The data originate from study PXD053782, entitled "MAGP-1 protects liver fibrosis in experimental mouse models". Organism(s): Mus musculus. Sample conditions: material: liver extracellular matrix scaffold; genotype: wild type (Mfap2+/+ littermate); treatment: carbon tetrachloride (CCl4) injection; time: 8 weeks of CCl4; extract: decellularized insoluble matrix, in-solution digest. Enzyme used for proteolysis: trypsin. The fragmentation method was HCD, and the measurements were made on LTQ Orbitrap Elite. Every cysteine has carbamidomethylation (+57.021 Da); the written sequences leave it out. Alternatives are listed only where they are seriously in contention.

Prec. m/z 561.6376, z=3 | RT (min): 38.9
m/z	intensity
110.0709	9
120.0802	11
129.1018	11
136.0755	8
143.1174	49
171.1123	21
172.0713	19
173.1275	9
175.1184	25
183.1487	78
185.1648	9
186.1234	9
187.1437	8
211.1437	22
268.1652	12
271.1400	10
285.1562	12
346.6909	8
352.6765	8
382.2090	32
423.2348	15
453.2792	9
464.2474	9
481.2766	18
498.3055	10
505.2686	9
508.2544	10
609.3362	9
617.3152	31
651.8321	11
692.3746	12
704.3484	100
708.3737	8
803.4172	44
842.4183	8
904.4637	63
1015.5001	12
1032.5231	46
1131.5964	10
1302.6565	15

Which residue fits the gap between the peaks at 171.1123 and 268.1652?
The difference is 97.0529, which corresponds to proline (P), residue mass 97.0528.

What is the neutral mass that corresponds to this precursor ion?
1681.891 Da, obtained as 3 × (m/z − 1.00728).

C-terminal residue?
R = arginine.

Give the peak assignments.
y6 704.3484, internal PL-CO 183.1487, y8 904.4637, a2 143.1174, y9 1032.5231, y7 803.4172, internal PLGN 382.2090, y5 617.3152, y1 175.1184, internal PL 211.1437, b2 171.1123, internal GN 172.0713, internal PLGNV 481.2766, y3 423.2348, y12 1302.6565, y9-NH3 1015.5001, internal LGN 285.1562, b3 268.1652, y12(2+) 651.8321, F immonium 120.0802, internal GNV 271.1400, y9-NH3(2+) 508.2544, y10 1131.5964, internal PLGNVQ 609.3362, H immonium 110.0709, y13(2+) 708.3737, y6(2+) 352.6765

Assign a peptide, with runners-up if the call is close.
AVPLGNVQTVSGHTFR, very strong

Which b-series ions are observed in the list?
b2 and b3.

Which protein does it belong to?
O-phosphoseryl-tRNA(Sec) selenium transferase (Sepsecs, Q6P6M7), residues 405 to 420.

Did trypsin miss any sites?
There are none.

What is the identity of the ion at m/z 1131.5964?
Ion y10 is the peak at m/z 1131.5964: the last 10 residues (VQTVSGHTFR), charge 1+.